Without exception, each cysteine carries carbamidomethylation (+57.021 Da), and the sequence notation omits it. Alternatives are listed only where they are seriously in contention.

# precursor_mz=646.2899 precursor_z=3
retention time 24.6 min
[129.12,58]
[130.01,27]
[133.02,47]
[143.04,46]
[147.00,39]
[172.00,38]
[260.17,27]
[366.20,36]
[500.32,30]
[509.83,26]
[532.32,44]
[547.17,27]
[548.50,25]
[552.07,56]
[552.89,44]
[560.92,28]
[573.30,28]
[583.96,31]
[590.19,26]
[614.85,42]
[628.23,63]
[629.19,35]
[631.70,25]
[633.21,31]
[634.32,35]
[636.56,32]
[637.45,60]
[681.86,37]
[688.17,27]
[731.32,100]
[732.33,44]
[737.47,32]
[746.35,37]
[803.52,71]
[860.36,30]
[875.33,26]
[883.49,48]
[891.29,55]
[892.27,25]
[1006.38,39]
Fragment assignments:
147.00: y1
172.00: b2
260.17: y2
366.20: y7^2
547.17: y5
634.32: y6
681.86: y12^2
731.32: y7
732.33: y7 13C
746.35: y13^2
803.52: y14^2
883.49: y15^2
891.29: y8
892.27: y8 13C
1006.38: y9
Leading candidate: GNCNENNKDCPSSSIIK, 0.99
Formula: C75H125N25O31S2; Monoisotopic mass: 1935.8415 Da; Precursor error: +3.3 ppm; Intensity explained: 42%; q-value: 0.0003

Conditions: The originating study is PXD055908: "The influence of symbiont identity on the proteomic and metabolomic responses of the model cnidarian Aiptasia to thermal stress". Sample from Exaiptasia diaphana. Experimental condition: material: host tissue fraction (symbionts removed). Proteins were subjected to digestion with trypsin. Peptides were fragmented with HCD and the spectra were recorded on Orbitrap Fusion Lumos. MS2 resolution: low (0.5 m/z tolerance).